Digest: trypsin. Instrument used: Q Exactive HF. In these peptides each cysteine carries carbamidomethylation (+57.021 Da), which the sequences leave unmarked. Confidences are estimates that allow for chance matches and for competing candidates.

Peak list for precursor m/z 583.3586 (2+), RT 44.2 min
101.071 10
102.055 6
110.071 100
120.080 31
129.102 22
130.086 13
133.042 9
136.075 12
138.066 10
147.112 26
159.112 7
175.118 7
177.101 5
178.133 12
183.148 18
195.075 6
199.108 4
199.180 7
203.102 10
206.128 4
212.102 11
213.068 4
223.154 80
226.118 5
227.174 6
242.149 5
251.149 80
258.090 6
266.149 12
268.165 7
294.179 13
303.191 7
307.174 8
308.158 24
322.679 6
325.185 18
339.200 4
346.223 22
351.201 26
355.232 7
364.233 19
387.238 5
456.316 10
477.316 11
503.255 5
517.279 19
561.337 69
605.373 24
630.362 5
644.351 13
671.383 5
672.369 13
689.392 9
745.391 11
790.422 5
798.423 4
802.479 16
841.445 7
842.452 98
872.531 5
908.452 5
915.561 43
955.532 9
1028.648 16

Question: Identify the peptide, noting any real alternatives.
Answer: HLIIQPIGFK (confidence 99%)

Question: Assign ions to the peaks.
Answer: 101.071 (imm. Q), 110.071 (imm. H), 120.080 (imm. F), 129.102 (y1-18), 130.086 (y1-17), 147.112 (y1), 199.180 (internal LI-28), 223.154 (a2), 226.118 (internal QP), 227.174 (internal LI), 242.149 (internal IQ), 251.149 (b2), 268.165 (internal PIG), 294.179 (y2), 303.191 (b5^2), 339.200 (internal IQP), 346.223 (b3-18), 351.201 (y3), 355.232 (internal IIQ), 364.233 (b3), 477.316 (b4), 561.337 (y5), 605.373 (b5), 672.369 (y6-17), 689.392 (y6), 802.479 (y7), 872.531 (b8), 915.561 (y8), 1028.648 (y9)
Likely also present: NPLPTPQMLR (2+), giving 175.118 (y1), 212.102 (b2), 325.185 (b3), 644.351 (y5), 842.452 (y7), 955.532 (y8)